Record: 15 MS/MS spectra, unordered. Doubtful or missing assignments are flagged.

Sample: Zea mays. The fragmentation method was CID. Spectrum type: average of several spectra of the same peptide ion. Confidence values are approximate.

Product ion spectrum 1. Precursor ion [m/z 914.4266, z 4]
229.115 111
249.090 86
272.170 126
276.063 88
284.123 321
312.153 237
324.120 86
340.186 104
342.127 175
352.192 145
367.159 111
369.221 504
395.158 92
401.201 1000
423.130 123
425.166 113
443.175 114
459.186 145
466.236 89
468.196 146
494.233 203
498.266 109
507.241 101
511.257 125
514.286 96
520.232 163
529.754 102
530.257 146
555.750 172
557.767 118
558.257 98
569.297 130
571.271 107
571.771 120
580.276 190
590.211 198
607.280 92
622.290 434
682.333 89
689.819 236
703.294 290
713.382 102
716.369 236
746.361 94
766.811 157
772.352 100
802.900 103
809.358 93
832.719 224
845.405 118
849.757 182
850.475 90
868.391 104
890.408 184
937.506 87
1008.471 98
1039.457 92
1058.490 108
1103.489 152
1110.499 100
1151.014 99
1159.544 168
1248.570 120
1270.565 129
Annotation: y2 +PR (272.170); y3 +P (369.221); y4 +E (498.266); y5 +A (569.297); y6 +F (716.369); y7 +E (845.405); y8 +Y (1008.471); y10 +FD (1270.565); y20++ (1248.570); y20+++ (832.719); b4 (494.233); b5 +Q (622.290); b8 +PNG (890.408); b10 +PA (1058.490); b10++ (529.754); b11 +T (1159.544); b11++ (580.276); b15++ (809.358); y3-NH3 (352.192); y12-H2O++ (772.352); b11-H2O++ (571.271); a4 (466.236); internal-PVD (312.153); internal-PVDM[Oxidation] (459.186); internal-PVDM[Oxidation]V (558.257); b11-H2O++ isotope (571.771)
Top candidate: LNEHQPNGPATPVDM[Oxidation]VVDYYKFDYEFAEPPR
ID confidence: probable

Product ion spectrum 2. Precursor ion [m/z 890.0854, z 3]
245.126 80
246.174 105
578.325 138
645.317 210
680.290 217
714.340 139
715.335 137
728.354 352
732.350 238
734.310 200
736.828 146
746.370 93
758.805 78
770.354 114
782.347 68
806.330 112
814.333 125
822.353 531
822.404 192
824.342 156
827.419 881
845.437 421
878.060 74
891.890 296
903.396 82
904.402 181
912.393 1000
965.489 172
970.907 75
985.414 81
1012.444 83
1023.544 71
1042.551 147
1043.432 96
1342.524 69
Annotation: y2 +VK (246.174); y7 (822.353); y8 +Y (985.414); y12 (1342.524); y15++ +IGD (814.333); y17++ +PV (912.393); y19++ +SI (1012.444); b2 +LM (245.126); b6 (645.317); b7 +S (732.350); b8 +I (845.437); y17-H2O++ (903.396); b7-H2O (714.340); b8-H2O (827.419); b10-H2O (1023.544)
Top candidate: LMTEAVSIPVIGDADNGYGNC[Carbamidomethyl]MNVK
ID confidence: probable

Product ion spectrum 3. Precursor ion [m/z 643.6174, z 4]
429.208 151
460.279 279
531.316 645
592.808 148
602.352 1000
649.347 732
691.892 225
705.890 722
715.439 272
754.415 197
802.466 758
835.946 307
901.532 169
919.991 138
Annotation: y4 (460.279); y5 +A (531.316); y6 +A (602.352); y7 +L (715.439); y8 +S (802.466); y9 +V (901.532); b12++ (649.347); b13++ +I (705.890); b14++ +P (754.415); b15++ +Y (835.946); b17-H2O++ (919.991)
Top candidate: LPIIGHLHLMGDIPYVSLAALATR
ID confidence: probable

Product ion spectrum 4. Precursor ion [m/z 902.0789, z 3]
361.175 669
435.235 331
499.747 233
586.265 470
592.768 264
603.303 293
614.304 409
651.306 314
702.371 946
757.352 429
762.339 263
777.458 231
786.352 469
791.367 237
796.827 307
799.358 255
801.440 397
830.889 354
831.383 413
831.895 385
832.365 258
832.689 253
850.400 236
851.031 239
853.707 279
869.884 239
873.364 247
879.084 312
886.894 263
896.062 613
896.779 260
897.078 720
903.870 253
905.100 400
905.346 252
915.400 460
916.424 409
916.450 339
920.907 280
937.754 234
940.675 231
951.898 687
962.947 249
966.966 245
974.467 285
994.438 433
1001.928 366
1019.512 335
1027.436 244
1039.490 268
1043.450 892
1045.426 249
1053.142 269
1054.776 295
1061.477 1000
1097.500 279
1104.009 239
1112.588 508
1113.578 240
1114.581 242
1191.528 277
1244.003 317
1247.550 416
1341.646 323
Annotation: y3 +GER (361.175); y5 +EI (603.303); y6 +V (702.371); y7 +V (801.440); y8 +D (916.450); y10 +PV (1112.588); y11++ +D (614.304); y15++ (831.383); b8 (786.352); b9 +E (915.400); b11 +GA (1043.450); b13 +FG (1247.550); y5-NH3 (586.265); y9-NH3++ (499.747); y17-NH3++ (886.894); p-H2O+++ (896.062); y15++ isotope (831.895); y10 isotope (1113.578); y10 2nd isotope (1114.581)
Top candidate: PTSANSEVEGAFGDN[Deamidated]DPVDVVEIGER
ID confidence: probable

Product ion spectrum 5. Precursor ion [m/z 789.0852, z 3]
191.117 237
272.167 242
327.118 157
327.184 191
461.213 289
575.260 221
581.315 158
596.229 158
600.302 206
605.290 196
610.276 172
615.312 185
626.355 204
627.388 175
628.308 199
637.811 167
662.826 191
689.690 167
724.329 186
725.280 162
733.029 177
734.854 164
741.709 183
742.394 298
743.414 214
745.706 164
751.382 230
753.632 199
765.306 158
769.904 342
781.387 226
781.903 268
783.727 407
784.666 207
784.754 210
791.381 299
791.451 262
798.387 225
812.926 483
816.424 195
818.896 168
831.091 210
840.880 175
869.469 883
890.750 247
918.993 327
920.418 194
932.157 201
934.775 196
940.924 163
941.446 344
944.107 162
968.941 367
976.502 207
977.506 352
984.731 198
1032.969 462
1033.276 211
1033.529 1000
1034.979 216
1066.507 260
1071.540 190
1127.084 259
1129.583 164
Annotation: y5 (627.388); y6 +D (742.394); y13++ (812.926); y14++ +I (869.469); y15++ +V (918.993); y16++ +D (976.502); y17++ +N (1033.529); y18+++ +W (751.382); b5 (628.308); b11++ (662.826); b5-H2O (610.276); b6-NH3 (724.329); a2 (272.167); a5 (600.302)
Top candidate: LWNDVISRPQDWIDNRPLK
ID confidence: probable

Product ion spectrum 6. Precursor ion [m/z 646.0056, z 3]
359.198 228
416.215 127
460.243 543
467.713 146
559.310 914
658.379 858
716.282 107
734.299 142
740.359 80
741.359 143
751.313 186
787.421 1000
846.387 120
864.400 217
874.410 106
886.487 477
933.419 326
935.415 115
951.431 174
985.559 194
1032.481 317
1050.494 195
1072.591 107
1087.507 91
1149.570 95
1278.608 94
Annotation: y3 +PSR (359.198); y4 +T (460.243); y5 +V (559.310); y6 +V (658.379); y7 +E (787.421); y8 +V (886.487); y9 +V (985.559); y10 +S (1072.591); b7 (751.313); b8 +L (864.400); b9 +S (951.431); b10 +V (1050.494); b11 +V (1149.570); b12 +E (1278.608); b7-NH3 (734.299); b8-H2O (846.387); b9-H2O (933.419); b10-H2O (1032.481)
Top candidate: LGTDSYNLSVVEVVTPSR
ID confidence: secure

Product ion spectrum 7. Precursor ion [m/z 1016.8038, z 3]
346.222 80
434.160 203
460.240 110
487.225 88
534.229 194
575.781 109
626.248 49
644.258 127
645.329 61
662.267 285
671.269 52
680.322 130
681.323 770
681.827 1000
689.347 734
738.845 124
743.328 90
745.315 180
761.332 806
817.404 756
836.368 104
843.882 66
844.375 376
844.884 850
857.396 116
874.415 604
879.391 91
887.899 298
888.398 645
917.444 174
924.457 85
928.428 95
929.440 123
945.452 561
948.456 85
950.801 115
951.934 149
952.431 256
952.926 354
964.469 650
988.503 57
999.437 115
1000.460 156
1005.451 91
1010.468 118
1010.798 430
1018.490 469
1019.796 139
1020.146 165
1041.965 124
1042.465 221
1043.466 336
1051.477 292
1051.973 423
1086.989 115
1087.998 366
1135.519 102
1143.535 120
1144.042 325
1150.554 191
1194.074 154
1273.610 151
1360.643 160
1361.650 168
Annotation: y4 (460.240); y7 +GTA (689.347); y8 +Q (817.404); y9 +F (964.469); y10 +W (1150.554); y10++ (575.781); y12 +PN (1361.650); y12++ (681.323); y13++ +N[Deamidated] (738.845); y15++ +PD (844.884); y16++ +S (888.398); y17++ +Q (952.431); y20++ +AAQ[Deamidated] (1087.998); y22++ +VL (1194.074); b4 (434.160); b6 +VE (662.267); b7 +V (761.332); b8 +L (874.415); b9 +A (945.452); b12 +AQ[Deamidated]Q (1273.610); b13 +S (1360.643); y15-NH3++ (836.368); y16-H2O++ (879.391); y19-H2O++ (1043.466); y21-H2O++ (1135.519); b6-H2O (644.258); b7-H2O (743.328); b8-NH3 (857.396); b9-NH3 (928.428); b10-NH3 (999.437); p-H2O+++ (1010.798); y12++ isotope (681.827); y17++ isotope (952.926)
Top candidate: NDGFVEVLAAQ[Deamidated]QSPDN[Deamidated]PNWFQGTADAVR
ID confidence: uncertain
Competing matches: NDGFVEVLAAQQ[Deamidated]SPDN[Deamidated]PNWFQGTADAVR, outside chance

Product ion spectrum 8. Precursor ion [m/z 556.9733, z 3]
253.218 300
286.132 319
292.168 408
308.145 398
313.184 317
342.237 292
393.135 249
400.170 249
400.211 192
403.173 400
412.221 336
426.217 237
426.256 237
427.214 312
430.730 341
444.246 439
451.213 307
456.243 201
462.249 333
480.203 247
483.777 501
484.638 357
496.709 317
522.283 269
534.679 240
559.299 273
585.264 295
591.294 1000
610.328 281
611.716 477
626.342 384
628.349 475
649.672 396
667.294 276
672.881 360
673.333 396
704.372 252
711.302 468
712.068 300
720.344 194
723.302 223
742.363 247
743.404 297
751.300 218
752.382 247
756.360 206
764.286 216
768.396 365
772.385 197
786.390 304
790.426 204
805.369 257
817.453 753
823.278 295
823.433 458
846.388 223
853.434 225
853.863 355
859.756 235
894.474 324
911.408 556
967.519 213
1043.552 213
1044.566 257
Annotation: y4 (462.249); y5 +E (591.294); y6 +L (704.372); y7 +L (817.453); y9 +PE (1043.552); y9++ (522.283); b4 (456.243); b6 +GI (626.342); y4-H2O (444.246); y9 isotope (1044.566)
Top candidate: NLEVGIPELLESDIK
ID confidence: probable

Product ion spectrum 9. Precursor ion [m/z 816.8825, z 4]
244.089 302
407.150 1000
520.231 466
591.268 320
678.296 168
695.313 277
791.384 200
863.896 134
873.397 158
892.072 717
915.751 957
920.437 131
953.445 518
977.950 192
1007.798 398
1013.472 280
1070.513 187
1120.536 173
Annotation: y6 (678.296); y7 +I (791.384); y12++ (695.313); y15++ +SHL (863.896); y16++ +L (920.437); y17++ +D (977.950); y18++ +A (1013.472); y20++ +TL (1120.536); y24+++ (892.072); y25+++ +A (915.751); y26+++ +L (953.445); y27+++ +Y (1007.798); b2 +NE (244.089); b3 +Y (407.150); b4 +L (520.231); b5 +A (591.268)
Top candidate: NEYLAGDDFTLADLSHLPNSHYIVN[Deamidated]SSDR
ID confidence: probable

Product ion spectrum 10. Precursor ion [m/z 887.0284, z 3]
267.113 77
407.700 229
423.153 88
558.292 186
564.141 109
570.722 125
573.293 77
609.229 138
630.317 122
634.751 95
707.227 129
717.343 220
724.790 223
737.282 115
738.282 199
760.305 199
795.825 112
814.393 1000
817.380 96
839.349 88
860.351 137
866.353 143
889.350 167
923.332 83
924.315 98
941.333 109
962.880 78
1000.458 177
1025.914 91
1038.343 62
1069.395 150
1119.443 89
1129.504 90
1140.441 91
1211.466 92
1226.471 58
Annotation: y7 (573.293); y8 +G (630.317); y9 +S (717.343); y10 +P (814.393); y10++ (407.700); y12 +DA (1000.458); y13 +E (1129.504); y16++ +GM[Oxidation]D (724.790); y17++ +A (760.305); y18++ +A (795.825); y24++ (1025.914); b5 (609.229); b7 +GA (737.282); b9 +GM[Oxidation] (941.333); b11 +GA (1069.395); b12 +A (1140.441); b13 +A (1211.466); b9-H2O (923.332); b9-NH3 (924.315); a2 (267.113)
Top candidate: MYQGEGAGM[Oxidation]GAAAGM[Oxidation]DEDAPSGGSGAGPK
ID confidence: probable

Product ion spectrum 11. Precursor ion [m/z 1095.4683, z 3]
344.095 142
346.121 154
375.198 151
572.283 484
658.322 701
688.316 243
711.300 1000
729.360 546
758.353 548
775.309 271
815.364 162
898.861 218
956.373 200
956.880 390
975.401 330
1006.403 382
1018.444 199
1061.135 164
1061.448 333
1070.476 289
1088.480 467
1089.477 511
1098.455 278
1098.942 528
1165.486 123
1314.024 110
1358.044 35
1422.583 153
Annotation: y4 (375.198); y6 +PW (658.322); y7 +A (729.360); y9 +C[Carbamidomethyl]Q[Deamidated] (1018.444); y10 +F (1165.486); y12 +PC[Carbamidomethyl] (1422.583); y16++ (956.373); y18++ +WV (1098.942); b5 (572.283); b7 +DA (758.353); b8 +G (815.364); b9 +C[Carbamidomethyl] (975.401); b10 +I (1088.480); b10-H2O (1070.476); p-H2O+++ (1089.477); internal-SEE (346.121); y16++ isotope (956.880)
Top candidate: LSEEIDAGC[Carbamidomethyl]IWVNC[Carbamidomethyl]SQPC[Carbamidomethyl]FC[Carbamidomethyl]Q[Deamidated]APWGGNK
ID confidence: probable

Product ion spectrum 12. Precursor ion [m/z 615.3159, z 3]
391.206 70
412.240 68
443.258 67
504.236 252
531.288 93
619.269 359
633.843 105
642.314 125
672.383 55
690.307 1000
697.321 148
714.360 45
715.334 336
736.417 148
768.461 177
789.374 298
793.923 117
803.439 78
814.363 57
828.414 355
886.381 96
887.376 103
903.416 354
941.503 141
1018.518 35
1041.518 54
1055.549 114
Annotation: y6 (619.269); y7 +A (690.307); y8 +V (789.374); y9 +N (903.416); b6 (715.334); b7 +L (828.414); b8 +L (941.503); b9 +N (1055.549); y9-NH3 (886.381); b6-H2O (697.321); y9-NH3 isotope (887.376)
Top candidate: M[Oxidation]IQPQTLLNVADNSGAR
ID confidence: probable

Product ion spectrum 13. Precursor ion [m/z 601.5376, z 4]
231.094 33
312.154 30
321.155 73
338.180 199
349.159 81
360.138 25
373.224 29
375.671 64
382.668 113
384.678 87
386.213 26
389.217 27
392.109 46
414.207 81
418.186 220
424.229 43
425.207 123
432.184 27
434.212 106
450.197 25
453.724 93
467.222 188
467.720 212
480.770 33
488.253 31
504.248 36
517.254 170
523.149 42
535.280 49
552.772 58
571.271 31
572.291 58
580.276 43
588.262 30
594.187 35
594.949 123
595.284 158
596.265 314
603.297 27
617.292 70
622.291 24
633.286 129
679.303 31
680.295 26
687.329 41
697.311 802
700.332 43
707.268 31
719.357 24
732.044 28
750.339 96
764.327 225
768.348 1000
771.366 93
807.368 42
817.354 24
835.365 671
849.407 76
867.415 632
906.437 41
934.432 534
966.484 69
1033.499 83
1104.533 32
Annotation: y4 (588.262); y5 +V (687.329); y7++ +M[Oxidation]V (467.222); b5 (622.291); b6 +P (719.357); b11++ (580.276); y12-NH3++ (700.332); b11-H2O++ (571.271); y7++ isotope (467.720)
Top candidate: LNEHQPNGPATPVDM[Oxidation]VVDYYK
ID confidence: probable

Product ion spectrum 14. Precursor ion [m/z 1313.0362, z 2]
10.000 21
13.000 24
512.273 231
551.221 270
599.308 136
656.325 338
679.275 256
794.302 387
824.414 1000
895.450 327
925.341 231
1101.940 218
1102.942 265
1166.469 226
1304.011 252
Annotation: y6 (512.273); y7 +S (599.308); y8 +G (656.325); y10 +PA (824.414); y11 +A (895.450); y26++ (1101.940); b5 (551.221); b7 +GA (679.275); b8 +D (794.302); b9 +M (925.341); p-H2O++ (1304.011)
Top candidate: MYQGAGADMGGSGGMDEDAPAGSGGPGPK
ID confidence: probable

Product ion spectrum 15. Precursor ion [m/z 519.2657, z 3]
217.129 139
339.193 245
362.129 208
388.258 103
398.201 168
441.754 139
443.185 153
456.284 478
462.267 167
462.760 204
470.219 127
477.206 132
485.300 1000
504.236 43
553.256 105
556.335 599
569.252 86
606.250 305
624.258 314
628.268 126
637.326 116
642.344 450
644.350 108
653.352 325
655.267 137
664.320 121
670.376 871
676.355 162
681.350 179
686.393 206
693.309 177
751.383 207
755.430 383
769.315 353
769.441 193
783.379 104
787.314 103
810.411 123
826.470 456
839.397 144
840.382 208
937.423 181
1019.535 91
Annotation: y4 (485.300); y5 +A (556.335); y6 +N (670.376); y7 +V (769.441); y9 +SY (1019.535); b5 (624.258); b6 +Y (787.314); y6-NH3 (653.352); b5-H2O (606.250); b6-H2O (769.315); internal-PLQ (339.193)
Top candidate: MIEYSYVNAPLQK
ID confidence: secure